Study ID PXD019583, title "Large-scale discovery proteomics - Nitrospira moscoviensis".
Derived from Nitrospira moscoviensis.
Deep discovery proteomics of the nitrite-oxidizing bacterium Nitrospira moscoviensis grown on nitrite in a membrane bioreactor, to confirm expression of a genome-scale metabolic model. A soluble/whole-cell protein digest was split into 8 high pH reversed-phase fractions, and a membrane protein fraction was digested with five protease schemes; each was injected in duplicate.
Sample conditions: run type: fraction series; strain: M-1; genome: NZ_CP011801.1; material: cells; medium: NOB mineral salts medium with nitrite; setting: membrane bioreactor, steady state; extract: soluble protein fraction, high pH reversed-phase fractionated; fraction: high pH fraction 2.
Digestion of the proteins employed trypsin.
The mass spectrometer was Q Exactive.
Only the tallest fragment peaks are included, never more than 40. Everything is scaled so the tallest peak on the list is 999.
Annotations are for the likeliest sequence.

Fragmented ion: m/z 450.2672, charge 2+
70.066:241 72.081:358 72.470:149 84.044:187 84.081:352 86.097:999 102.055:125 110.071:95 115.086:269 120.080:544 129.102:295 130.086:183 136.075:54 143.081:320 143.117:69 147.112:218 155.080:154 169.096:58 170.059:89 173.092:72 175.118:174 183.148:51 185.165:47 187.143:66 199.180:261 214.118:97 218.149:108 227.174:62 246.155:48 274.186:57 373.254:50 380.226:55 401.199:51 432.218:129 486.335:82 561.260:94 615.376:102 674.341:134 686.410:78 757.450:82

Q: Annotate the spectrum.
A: 72.08: immonium V | 84.04: immonium E-H2O | 86.10: immonium L/I | 102.06: immonium E | 115.09: a2 | 143.08: b2 | 214.12: b3 | 274.19: y2 | 373.25: y3 | 486.34: y4 | 615.38: y5 | 686.41: y6 | 757.45: y7

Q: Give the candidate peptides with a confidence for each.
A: AAAAEIVRV (almost certain, 99%)

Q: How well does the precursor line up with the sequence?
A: Error -4.2 ppm vs. calculated m/z 450.2691.

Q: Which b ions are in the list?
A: b2 and b3.